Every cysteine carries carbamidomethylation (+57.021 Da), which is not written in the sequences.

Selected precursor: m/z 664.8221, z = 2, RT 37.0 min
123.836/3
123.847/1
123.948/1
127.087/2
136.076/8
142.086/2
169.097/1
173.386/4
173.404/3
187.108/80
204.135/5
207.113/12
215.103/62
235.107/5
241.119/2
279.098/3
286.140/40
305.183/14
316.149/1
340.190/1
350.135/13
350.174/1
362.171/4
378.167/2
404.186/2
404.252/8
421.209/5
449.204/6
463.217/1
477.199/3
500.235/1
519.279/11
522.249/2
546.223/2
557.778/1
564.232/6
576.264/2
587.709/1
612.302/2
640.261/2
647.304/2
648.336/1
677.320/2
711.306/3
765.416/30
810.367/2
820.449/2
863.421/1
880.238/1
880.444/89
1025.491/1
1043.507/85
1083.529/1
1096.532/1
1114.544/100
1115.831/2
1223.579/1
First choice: N(+0.98)VAYDVFDVTGK, confident, 98%
Theoretical neutral mass: 1327.6296 Da
Matched intensity: 93%
Bonds covered: 8 of 11
Species: Ferrimicrobium acidiphilum
Interpreted peaks:
136.076 → Y immonium
187.108 → a2
204.135 → y2
207.113 → internal-AY-CO
215.103 → b2
235.107 → internal-AY
279.098 → internal-YD
286.140 → b3
305.183 → y3
316.149 → internal-DVT
350.135 → internal-AYD
362.171 → internal-DVF
378.167 → internal-YDV
404.252 → y4
421.209 → a4
449.204 → b4
463.217 → internal-FDVT
477.199 → internal-DVFD
519.279 → y5
546.223 → b5-H2O
557.778 → y10++
564.232 → b5
648.336 → y6-H2O
765.416 → y7
810.367 → b7
863.421 → y8-NH3
880.444 → y8
1025.491 → y9-H2O
1043.507 → y9
1096.532 → y10-H2O
1114.544 → y10

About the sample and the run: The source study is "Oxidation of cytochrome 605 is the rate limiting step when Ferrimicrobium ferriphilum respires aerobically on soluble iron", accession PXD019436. The sample analysed here came from Ferrimicrobium acidiphilum DSM 19497. Sample details: run type: fraction series; strain: DSM 19497; material: cells; fraction: basic reverse phase fraction 07. The proteins were cleaved with trypsin. Run on Orbitrap Fusion, fragmented with HCD.